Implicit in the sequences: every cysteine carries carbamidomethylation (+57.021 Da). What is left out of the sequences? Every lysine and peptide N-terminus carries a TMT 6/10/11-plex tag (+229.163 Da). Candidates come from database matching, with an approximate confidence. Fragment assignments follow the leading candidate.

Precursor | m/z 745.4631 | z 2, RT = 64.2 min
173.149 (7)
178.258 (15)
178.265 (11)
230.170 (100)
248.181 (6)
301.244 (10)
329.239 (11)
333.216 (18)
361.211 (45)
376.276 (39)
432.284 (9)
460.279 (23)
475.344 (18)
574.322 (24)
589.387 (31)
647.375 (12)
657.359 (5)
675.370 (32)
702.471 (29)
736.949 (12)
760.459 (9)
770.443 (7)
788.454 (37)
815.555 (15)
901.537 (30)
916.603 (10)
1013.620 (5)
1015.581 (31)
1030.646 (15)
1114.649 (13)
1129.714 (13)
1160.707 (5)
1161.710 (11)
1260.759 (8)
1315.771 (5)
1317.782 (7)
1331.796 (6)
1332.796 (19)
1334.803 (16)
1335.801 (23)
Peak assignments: 376.276 [y1] | 475.344 [y2] | 589.387 [y3] | 702.471 [y4] | 815.555 [y5] | 916.603 [y6] | 1030.646 [y7] | 1129.714 [y8] | 361.211 [b1] | 460.279 [b2] | 574.322 [b3] | 675.370 [b4] | 788.454 [b5] | 901.537 [b6] | 1015.581 [b7] | 1114.649 [b8] | 1013.620 [y7-NH3] | 657.359 [b4-H2O] | 770.443 [b5-H2O] | 333.216 [a1] | 432.284 [a2] | 647.375 [a4] | 760.459 [a5] | 736.949 [parent-NH3^2] | 230.170 [cleaved tag]
Rank 1: MVNTLLNVK
ID confidence: near certain
Not ruled out: none
Modified residues: only the fixed ones; Formula: C61[13C]8H122N14[15N]2O17S; Calculated mass: 1488.9104 Da; Cleavages seen: 8 of 8; Precursor neutral mass: 1488.912 Da; Order not shown by the fragments: none

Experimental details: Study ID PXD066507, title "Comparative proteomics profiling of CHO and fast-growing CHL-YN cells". The sample under study is from Cricetulus griseus. The sample: tmt channels: CHO-K1-IgG cells, CHL-YN-IgG cells, lung tissue (triplicates); fraction: 23. Digestion was done with trypsin. The spectra come from Orbitrap Fusion Lumos, and fragmentation was by HCD.